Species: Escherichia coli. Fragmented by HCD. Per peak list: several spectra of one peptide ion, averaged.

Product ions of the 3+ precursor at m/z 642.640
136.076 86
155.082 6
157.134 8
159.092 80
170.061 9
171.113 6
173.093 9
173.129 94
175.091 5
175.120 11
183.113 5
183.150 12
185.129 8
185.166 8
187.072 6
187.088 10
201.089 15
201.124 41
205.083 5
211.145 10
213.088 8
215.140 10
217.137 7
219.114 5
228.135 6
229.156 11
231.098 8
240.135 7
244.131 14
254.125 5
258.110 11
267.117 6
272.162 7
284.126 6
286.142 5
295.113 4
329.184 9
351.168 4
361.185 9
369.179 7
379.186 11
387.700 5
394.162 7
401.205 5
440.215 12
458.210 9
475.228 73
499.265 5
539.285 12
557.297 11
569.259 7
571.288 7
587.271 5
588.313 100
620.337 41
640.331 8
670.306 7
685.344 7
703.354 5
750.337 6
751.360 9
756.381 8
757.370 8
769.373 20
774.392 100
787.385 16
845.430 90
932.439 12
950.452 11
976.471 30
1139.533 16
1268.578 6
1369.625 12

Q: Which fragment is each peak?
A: 205.083 is y2 | 361.185 is y3 | 475.228 is y4 | 588.313 is y5 | 774.392 is y6 | 387.700 is y6++ | 845.430 is y7 | 976.471 is y8 | 1139.533 is y9 | 1268.578 is y10 | 1369.625 is y11 | 201.124 is b2 | 272.162 is b3 | 401.205 is b4 | 557.297 is b6 | 787.385 is b8 | 950.452 is b9 | 187.072 is y2-H2O | 571.288 is y5-NH3 | 756.381 is y6-H2O | 757.370 is y6-NH3 | 379.186 is y6-NH3++ | 183.113 is b2-H2O | 440.215 is b5-H2O | 539.285 is b6-H2O | 640.331 is b7-H2O | 769.373 is b8-H2O | 932.439 is b9-H2O | 173.129 is a2 | 171.113 is int. VA | 173.093 is int. AE-CO | 201.089 is int. AE | 213.088 is int. TE-H2O | 228.135 is int. LN | 231.098 is int. TE | 258.110 is int. AEG | 267.117 is int. YM-CO | 286.142 is int. EGV | 295.113 is int. YM | 394.162 is int. TEY | 499.265 is int. LNRD | 136.076 is immonium Y | 159.092 is immonium W

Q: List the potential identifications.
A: {"TVAEGVTEYMAWLNRDA": "99%"}